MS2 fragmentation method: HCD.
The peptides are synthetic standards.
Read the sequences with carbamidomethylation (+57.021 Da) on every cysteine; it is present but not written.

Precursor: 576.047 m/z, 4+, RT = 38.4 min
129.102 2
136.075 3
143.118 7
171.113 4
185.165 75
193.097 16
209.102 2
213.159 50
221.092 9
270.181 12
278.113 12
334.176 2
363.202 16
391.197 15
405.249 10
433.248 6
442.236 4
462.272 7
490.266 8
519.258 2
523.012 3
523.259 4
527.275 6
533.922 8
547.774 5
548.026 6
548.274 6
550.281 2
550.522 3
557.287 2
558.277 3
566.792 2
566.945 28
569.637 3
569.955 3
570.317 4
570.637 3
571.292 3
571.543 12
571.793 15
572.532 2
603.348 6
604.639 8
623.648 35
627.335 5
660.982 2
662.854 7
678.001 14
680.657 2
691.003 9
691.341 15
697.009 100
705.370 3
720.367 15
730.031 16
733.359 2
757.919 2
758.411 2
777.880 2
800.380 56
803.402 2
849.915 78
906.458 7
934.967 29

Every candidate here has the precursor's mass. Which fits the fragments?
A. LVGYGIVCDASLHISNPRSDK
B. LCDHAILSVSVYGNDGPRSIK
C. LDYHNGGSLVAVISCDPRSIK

It is A, LVGYGIVCDASLHISNPRSDK. The b and y ions that match come to 22 for A, 1 for B and 1 for C.

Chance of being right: 99%
Annotation:
y1-H2O 129.102
imm. Y 136.075
int. GI-CO 143.118
int. GI 171.113
a2 185.165
int. GY-CO 193.097
b2 213.159
int. GY 221.092
b3 270.181
int. GYG 278.113
int. YGI 334.176
int. GYGI 391.197
a4 405.249
b4 433.248
y12 3+ 442.236
a5 462.272
b5 490.266
y19 4+ 523.012
y19 4+ 13C 523.259
y9 2+ 527.275
y14 3+ 533.922
y20 4+ 547.774
y20 4+ 13C 548.026
y20 4+ 13C2 548.274
y15 3+ 566.945
p-H2O 4+ 571.543
p-NH3 4+ 571.793
b6 603.348
y16 3+ 604.639
y17 3+ 623.648
y11 2+ 627.335
y12 2+ 662.854
y18 3+ 678.001
y19 3+ 697.009
y13 2+ 720.367
y20 3+ 730.031
y14 2+ 800.380
y7 803.402
y15 2+ 849.915
y16 2+ 906.458
y17 2+ 934.967